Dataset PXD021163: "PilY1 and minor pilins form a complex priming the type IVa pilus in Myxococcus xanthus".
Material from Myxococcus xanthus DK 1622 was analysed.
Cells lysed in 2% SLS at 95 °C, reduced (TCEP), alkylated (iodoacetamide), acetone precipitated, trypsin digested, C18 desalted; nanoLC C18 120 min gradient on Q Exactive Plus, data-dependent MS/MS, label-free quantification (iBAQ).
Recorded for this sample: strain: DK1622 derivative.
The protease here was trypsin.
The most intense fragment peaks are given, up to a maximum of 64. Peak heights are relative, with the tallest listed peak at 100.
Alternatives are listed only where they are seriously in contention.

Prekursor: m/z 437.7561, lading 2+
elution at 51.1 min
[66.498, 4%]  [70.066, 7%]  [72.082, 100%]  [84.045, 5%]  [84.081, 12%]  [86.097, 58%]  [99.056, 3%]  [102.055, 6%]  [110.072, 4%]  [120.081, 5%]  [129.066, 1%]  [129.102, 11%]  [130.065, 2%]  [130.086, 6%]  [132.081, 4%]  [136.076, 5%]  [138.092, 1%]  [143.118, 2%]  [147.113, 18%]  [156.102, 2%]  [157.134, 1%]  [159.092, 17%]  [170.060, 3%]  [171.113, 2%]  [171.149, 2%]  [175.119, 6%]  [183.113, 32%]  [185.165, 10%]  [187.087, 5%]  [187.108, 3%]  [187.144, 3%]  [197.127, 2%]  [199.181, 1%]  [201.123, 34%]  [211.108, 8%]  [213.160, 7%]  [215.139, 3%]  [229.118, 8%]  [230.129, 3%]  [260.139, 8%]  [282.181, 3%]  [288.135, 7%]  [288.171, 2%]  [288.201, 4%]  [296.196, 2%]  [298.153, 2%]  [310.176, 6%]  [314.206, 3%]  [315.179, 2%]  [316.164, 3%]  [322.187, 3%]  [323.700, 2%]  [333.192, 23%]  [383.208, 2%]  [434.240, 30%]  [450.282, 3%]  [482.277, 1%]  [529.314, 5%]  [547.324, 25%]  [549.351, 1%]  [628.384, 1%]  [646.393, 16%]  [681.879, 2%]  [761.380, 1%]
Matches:
- EVVLTWK | 99%
Modifications: none; Theoretical neutral mass: 873.4960 Da; Bonds covered: 5 of 6; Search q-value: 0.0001; Protein match: Peptidase, M14 family (MXAN_0964, Q1DDP8); Measured neutral mass: 873.498 Da; Order taken from the database: E1-V2
Interpreted peaks: y1 = 147.113, y2 = 333.192, y3 = 434.240, y4 = 547.324, y5 = 646.393, y5++ = 323.700, b2 = 229.118, y1-H2O = 129.102, y1-NH3 = 130.086, y2-H2O = 315.179, y2-NH3 = 316.164, y4-H2O = 529.314, y5-H2O = 628.384, b2-H2O = 211.108, b3-H2O = 310.176, a1 = 102.055, a2 = 201.123, int. VL-CO = 185.165, int. LT-CO = 187.144, int. LT-H2O = 197.127, int. VL = 213.160, int. LT = 215.139, int. TW-CO = 260.139, int. TW = 288.135, int. VLT-H2O = 296.196, int. VLT = 314.206, Imm-V = 72.082, Imm-E-H2O = 84.045, Imm-K-NH3 = 84.081, Imm-L/I = 86.097, Imm-W = 159.092